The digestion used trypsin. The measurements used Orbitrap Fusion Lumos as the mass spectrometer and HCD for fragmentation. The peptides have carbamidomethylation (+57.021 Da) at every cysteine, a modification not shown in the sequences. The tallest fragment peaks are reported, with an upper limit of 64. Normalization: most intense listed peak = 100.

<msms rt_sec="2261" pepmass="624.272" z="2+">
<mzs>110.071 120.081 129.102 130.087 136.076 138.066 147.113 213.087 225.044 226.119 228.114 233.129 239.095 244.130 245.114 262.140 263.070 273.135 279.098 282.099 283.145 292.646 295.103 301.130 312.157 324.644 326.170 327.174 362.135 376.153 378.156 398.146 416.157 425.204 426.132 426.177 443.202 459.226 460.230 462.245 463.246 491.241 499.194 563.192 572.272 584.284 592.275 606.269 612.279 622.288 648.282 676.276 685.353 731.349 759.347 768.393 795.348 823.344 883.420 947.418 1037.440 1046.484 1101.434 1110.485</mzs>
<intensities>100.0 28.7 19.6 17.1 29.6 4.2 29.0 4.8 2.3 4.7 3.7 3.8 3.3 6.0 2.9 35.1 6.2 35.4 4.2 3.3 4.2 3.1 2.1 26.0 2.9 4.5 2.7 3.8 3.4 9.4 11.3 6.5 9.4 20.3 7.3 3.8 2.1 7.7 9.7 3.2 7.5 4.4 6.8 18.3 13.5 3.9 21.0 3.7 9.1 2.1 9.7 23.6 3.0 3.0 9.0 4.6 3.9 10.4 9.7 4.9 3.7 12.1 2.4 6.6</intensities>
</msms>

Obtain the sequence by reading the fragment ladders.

Precursor (2+) at m/z 624.272: neutral mass 1246.529 Da.

y series, C-terminal end first, starting from the mass of water plus a proton (19.018):
y1 147.113: +128.095 = K
y2 262.140: +115.027 = D
y3 425.204: +163.064 = Y
y4 572.272: +147.068 = F
y5 685.353: +113.081 = L/I
y7 947.418: +262.065 = possibly D + M(+15.99), or M + M
y8 1110.485: +163.067 = Y
Step from the last y ion to MH+: 137.05 = H

b series read N-terminus first; origin at a proton (1.007):
b2 301.130: +300.123 = possibly H + Y, or N + W
b3 416.157: +115.027 = D
b4 563.192: +147.035 = M(+15.99)
b5 676.276: +113.084 = L/I
b6 823.344: +147.068 = F
b8 1101.434: +278.090 = possibly D + Y, or F + M, or M + M(+15.99)
Difference between MH+ less water and the last b ion: 128.09 = K

Peptide match HYDM[Oxidation]IFYDK; calc. mass 1246.533 Da. The mass differences alone cannot distinguish L from I.

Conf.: almost certain, 99%
Ions assigned: 110.071 = immonium H; 120.081 = immonium F; 129.102 = y1-H2O; 130.087 = y1-NH3; 136.076 = immonium Y; 147.113 = y1; 244.130 = y2-H2O; 245.114 = y2-NH3; 262.140 = y2; 263.070 = int DM[Oxidation]; 273.135 = a2; 279.098 = int YD; 282.099 = b4++; 301.130 = b2; 376.153 = int DM[Oxidation]I; 398.146 = b3-H2O; 416.157 = b3; 425.204 = y3; 426.132 = int YDM[Oxidation]; 499.194 = b4-CH4SO; 563.192 = b4; 572.272 = y4; 592.275 = p-CH4SO++; 612.279 = b5-CH4SO; 648.282 = a5; 676.276 = b5; 685.353 = y5; 759.347 = b6-CH4SO; 768.393 = y6-CH4SO; 795.348 = a6; 823.344 = b6; 883.420 = y7-CH4SO; 947.418 = y7; 1037.440 = b8-CH4SO; 1046.484 = y8-CH4SO; 1101.434 = b8; 1110.485 = y8